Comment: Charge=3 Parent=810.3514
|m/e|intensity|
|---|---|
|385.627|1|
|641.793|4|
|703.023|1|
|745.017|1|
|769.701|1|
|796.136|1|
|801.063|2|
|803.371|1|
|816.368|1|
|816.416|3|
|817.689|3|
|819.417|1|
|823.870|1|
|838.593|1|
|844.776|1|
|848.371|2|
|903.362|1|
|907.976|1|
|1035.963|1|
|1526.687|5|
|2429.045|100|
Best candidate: PDFHYQDPFPMEKDDTQYR
P(correct): 60%
Runners-up: none
Matched peaks:
641.79 → y10 2+
903.36 → b7
1526.69 → y12
2429.05 → parent

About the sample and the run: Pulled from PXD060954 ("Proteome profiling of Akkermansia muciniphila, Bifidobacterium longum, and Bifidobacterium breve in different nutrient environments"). Source organism: Akkermansia muciniphila ATCC BAA-835. Conditions of this sample: strain: ATCC BAA-835; treatment: monoculture; medium: BHI base medium; material: cell pellet; time: 24 h. Digestion enzyme: trypsin. Instrument | timsTOF Pro.